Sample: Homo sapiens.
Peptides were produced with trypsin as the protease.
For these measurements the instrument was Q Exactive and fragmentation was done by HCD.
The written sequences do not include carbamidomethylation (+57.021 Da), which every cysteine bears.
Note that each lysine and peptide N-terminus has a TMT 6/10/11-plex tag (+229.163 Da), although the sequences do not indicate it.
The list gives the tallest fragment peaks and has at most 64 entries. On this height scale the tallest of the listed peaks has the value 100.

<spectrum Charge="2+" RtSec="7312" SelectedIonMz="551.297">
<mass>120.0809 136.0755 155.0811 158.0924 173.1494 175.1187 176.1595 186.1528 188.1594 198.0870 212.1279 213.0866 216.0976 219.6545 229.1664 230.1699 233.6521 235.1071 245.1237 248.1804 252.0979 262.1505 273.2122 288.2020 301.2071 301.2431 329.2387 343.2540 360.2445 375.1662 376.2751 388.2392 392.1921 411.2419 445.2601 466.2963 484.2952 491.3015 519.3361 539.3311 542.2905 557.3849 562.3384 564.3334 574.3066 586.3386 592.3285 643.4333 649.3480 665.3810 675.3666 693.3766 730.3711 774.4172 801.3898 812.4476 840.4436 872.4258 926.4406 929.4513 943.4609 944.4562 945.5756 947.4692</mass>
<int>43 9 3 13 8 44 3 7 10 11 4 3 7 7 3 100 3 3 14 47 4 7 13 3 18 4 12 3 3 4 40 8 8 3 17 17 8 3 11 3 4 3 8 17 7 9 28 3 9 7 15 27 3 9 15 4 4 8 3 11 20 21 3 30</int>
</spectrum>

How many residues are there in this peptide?
Residue count: 8.

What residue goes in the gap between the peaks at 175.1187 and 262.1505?
The peaks are 87.0318 apart, matching serine (S) with residue mass 87.0320.

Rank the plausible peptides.
ASGFTFSR, almost certain

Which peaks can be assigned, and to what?
cleaved tag 230.1699, y1 175.1187, immonium F 120.0809, b4 592.3285, b5 693.3766, b1 301.2071, a4 564.3334, b3 445.2601, y7 801.3898, b5-H2O 675.3666, y2-NH3 245.1237, y1-NH3 158.0924, a1 273.2122, b2 388.2392, y3-NH3 392.1921, a5 665.3810, y2 262.1505, b6 840.4436, a6 812.4476, p-H2O 2+ 542.2905, a2 360.2445

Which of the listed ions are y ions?
y1, y2 and y7.

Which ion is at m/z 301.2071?
The ion b1 gives the peak at m/z 301.2071; it corresponds to the first residue (A), charge 1+.